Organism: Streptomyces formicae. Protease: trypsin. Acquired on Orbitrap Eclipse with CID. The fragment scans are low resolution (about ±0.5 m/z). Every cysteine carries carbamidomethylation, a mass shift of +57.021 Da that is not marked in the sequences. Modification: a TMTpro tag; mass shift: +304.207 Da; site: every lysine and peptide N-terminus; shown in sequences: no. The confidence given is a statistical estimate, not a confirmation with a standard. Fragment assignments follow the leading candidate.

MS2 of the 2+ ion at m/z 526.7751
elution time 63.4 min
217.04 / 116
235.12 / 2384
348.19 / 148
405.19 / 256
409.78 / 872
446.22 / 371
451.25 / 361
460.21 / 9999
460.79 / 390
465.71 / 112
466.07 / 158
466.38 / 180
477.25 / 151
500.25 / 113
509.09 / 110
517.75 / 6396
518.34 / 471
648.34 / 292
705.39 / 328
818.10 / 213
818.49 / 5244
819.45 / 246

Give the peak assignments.
235.12 y2 +TD; 348.19 y3 +L; 405.19 y4 +G; 648.34 b3 +DDL; 705.39 b4 +G; 818.49 b5 +L; 500.25 y5-H2O; 517.75 prec-H2O++; 819.45 b5 isotope

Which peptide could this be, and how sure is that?
1) DDLGLTD	high

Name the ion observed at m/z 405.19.
m/z 405.19 = y4; the last 4 residues (GLTD), charge 1+.